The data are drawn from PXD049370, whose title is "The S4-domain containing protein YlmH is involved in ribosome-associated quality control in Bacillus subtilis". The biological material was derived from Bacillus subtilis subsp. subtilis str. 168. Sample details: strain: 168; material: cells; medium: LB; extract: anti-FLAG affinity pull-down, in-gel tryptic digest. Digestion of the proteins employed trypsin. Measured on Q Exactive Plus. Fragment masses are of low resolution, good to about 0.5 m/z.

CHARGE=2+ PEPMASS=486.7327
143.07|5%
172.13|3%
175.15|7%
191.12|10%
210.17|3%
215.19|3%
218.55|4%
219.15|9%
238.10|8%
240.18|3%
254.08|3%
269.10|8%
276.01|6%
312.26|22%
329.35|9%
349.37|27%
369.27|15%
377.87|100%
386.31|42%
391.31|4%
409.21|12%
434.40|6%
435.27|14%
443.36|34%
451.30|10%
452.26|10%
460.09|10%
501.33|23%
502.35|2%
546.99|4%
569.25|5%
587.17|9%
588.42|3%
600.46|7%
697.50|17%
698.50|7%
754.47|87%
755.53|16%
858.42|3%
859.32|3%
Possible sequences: {"SMGPVDPNR": "99%"}
PTMs: none
Elemental formula: C39H65N13O14S
Calculated monoisotopic mass: 971.4495 Da
Share of listed intensity explained: 73%
Bonds covered: 7 of 8
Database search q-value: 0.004
Organism: Bacillus subtilis
Neutral mass: 971.451 Da
Termini: one end was not made by the enzyme
Order taken from the database: P7-N8
Matched peaks:
143.07|5% (unknown)
172.13|3% (unknown)
175.15|7% (y1)
191.12|10% (a2)
210.17|3% (unknown)
215.19|3% (unknown)
218.55|4% (unknown)
219.15|9% (b2)
238.10|8% (unknown)
240.18|3% (unknown)
254.08|3% (unknown)
269.10|8% (unknown)
276.01|6% (unknown)
312.26|22% (unknown)
329.35|9% (unknown)
349.37|27% (y6^2)
369.27|15% (y3-NH3)
377.87|100% (y7^2)
386.31|42% (y3)
391.31|4% (unknown)
409.21|12% (unknown)
434.40|6% (unknown)
435.27|14% (unknown)
443.36|34% (y8^2)
451.30|10% (unknown)
452.26|10% (unknown)
460.09|10% (unknown)
501.33|23% (y4)
502.35|2% (y4+i)
546.99|4% (unknown)
569.25|5% (b6-H2O)
587.17|9% (b6)
588.42|3% (unknown)
600.46|7% (y5)
697.50|17% (y6)
698.50|7% (y6+i)
754.47|87% (y7)
755.53|16% (y7+i)
858.42|3% (unknown)
859.32|3% (unknown)